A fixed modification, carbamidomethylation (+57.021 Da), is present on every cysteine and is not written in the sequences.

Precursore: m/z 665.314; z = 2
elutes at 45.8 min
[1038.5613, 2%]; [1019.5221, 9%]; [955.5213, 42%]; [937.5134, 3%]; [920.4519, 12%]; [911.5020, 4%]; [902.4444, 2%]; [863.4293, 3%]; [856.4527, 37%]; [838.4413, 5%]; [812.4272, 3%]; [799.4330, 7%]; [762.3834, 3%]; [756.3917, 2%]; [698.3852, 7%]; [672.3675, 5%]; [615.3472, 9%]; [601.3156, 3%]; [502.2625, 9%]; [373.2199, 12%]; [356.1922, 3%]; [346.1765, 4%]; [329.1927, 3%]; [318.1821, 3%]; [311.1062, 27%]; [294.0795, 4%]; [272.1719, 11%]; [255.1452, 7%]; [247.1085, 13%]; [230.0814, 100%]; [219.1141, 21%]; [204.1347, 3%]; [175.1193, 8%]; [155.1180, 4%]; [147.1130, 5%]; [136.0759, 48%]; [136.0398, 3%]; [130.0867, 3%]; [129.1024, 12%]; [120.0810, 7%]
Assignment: YM[Oxidation]VGTM[Oxidation]IETPR
Probability: 99%
Alternative assignments: none
Chemical formula: C56H92N14O19S2 | Intensity explained: 58% | Bond coverage: 9 of 10 | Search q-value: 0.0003 | From protein: Pyruvate, phosphate dikinase (ppdK, Q73MK7) | Observed mass: 1328.613 Da | Residues the ladder does not order: Y1-M2
Matched peaks: 175.1193 = y1 +R, 272.1719 = y2 +P, 373.2199 = y3 +T, 502.2625 = y4 +E, 615.3472 = y5 +I, 762.3834 = y6 +M[Oxidation], 863.4293 = y7 +T, 920.4519 = y8 +G, 1019.5221 = y9 +V, 311.1062 = b2 +YM[Oxidation], 255.1452 = y2-17, 356.1922 = y3-17, 698.3852 = y6-64, 799.4330 = y7-64, 856.4527 = y8-64, 902.4444 = y8-18, 955.5213 = y9-64, 247.1085 = b2-64, 346.1765 = b3-64, 136.0759 = immonium Y

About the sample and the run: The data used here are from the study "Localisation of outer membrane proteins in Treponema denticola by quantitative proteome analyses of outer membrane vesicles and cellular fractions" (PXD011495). The analysed material came from Treponema denticola ATCC 35405. Sample conditions: strain: ATCC 35405. Protein digestion was performed with trypsin. The instrument in this experiment was Q Exactive; ions were fragmented by HCD.